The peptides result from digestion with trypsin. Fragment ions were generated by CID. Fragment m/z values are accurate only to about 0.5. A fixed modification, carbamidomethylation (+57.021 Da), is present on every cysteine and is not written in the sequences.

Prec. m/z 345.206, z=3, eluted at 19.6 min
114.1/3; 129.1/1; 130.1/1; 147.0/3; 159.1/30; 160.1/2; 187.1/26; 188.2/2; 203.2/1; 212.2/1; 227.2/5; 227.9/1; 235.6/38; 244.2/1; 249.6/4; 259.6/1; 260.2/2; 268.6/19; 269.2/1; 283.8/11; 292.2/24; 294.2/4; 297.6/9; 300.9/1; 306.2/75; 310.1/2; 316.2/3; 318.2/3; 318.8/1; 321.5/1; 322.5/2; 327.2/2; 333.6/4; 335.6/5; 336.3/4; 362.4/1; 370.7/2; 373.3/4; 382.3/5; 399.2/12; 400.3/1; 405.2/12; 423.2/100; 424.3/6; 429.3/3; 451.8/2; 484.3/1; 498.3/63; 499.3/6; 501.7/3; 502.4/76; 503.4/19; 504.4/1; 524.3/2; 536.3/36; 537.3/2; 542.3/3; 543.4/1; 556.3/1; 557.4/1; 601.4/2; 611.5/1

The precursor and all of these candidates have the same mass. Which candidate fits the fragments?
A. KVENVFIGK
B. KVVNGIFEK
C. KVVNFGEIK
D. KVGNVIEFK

D, peptide KVGNVIEFK. Matched b and y ion counts: 4 for A, 13 for B, 7 for C and 15 for D.

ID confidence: confident, 99%
Interpreted peaks: y1 (147.0); y2 (294.2); y3 (423.2); y4 (536.3); y4++ (268.6); y5++ (318.2); b4 (399.2); b5 (498.3); b5++ (249.6); b6++ (306.2); b7++ (370.7); y3-H2O (405.2); b6-H2O++ or b6-NH3++ (297.6); b4 isotope (400.3); y3 isotope (424.3); b5 isotope (499.3); y4 isotope (537.3)